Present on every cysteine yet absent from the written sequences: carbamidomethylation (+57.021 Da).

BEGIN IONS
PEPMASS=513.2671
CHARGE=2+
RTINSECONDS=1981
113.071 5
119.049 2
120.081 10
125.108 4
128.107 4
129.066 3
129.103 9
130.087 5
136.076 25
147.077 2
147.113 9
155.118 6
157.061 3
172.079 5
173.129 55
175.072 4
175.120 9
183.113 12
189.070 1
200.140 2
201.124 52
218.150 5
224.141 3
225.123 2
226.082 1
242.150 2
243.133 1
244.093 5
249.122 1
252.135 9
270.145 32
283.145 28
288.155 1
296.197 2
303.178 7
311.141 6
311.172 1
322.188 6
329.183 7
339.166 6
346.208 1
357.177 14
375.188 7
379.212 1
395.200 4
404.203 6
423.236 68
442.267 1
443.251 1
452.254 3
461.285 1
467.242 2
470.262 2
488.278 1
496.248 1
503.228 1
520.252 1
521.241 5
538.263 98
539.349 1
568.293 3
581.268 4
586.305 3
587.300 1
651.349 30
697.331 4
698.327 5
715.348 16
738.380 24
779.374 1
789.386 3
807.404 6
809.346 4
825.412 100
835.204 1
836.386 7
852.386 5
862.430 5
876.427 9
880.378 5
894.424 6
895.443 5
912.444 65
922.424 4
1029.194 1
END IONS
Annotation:
| m/z | ion |
|---|---|
| 175.120 | y1+ +R |
| 322.188 | y2+ +F |
| 423.236 | y3+ +T |
| 538.263 | y4+ +N[Deamidated] |
| 651.349 | y5+ +L |
| 738.380 | y6+ +S |
| 825.412 | y7+ +S |
| 912.444 | y8+ +S |
| 201.124 | b2+ +IS |
| 288.155 | b3+ +S |
| 375.188 | b4+ +S |
| 520.252 | y4-H2O+ |
| 521.241 | y4-NH3+ |
| 807.404 | y7-H2O+ |
| 404.203 | y7-H2O++ |
| 183.113 | b2-H2O+ |
| 270.145 | b3-H2O+ |
| 357.177 | b4-H2O+ |
| 470.262 | b5-H2O+ |
| 173.129 | a2+ |
| 147.077 | int. SS-CO |
| 157.061 | int. SS-H2O |
| 175.072 | int. SS |
| 249.122 | int. TF |
| 120.081 | imm F |
Peptide candidates:
- ISSSLN[Deamidated]TFR, firm
Formula: C44H72N12O16; Calculated mass: 1024.5189 Da; Precursor error: +0.7 ppm; Cleavages seen: 8 of 8; From protein: Tubulin-folding cofactor B (TBCB, Q99426); Residues: 15-23; Organism: Homo sapiens; Measured neutral mass: 1024.520 Da; Stretches of unproven order: none

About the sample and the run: The sample was sourced from Homo sapiens. Spectra were acquired by HCD fragmentation.